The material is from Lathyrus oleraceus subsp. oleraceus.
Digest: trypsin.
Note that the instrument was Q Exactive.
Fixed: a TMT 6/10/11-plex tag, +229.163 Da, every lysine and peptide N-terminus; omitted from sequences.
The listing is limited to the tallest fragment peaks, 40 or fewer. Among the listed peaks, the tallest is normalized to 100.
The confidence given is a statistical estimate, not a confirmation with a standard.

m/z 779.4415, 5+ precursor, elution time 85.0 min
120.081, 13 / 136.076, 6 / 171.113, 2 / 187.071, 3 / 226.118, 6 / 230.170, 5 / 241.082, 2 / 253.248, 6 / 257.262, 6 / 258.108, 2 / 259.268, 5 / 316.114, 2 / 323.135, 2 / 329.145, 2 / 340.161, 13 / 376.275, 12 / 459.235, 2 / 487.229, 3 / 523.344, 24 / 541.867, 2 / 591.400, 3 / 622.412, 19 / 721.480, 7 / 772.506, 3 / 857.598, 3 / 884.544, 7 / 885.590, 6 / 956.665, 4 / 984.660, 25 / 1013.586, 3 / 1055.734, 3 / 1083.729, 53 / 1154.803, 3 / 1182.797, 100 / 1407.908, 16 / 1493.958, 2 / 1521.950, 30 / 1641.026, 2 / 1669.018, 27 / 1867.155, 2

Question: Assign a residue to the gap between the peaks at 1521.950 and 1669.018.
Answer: Subtraction gives 147.068, which matches the residue mass of phenylalanine (F) (147.068).

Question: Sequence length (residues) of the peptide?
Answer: The peptide is 29 residues long.

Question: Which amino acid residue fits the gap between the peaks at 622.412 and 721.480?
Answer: The residue mass of valine (V) is 99.068, which matches the gap of 99.068.

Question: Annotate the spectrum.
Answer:
ion	m/z
y1	376.275
y2	523.344
y3	622.412
y4	721.480
y5	884.544
y6	1013.586
b3	772.506
b4	885.590
b5	984.660
b6	1083.729
b7	1182.797
b9	1407.908
b10	1521.950
b11	1669.018
b13	1867.155
a4	857.598
a5	956.665
a6	1055.734
a7	1154.803
a10	1493.958
a11	1641.026
int. VA	171.113
int. GE	187.071
int. PQ	226.118
int. EQ	258.108
int. GEE	316.114
int. AEQ	329.145
int. PQN	340.161
int. PQNF	487.229
imm(F)	120.081
imm(Y)	136.076
cleaved tag	230.170

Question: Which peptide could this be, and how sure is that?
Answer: KGQLVVVPQNFVVAEQAGEEEGLEYVVFK, probability 99%

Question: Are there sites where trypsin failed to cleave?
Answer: The count is 1, after K1.

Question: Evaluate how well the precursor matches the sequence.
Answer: Referenced to the computed m/z of 779.4392, the error is +3.0 ppm.

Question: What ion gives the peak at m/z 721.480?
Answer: The peak at m/z 721.480 comes from y4, that is, the last 4 residues (VVFK), charge 1+.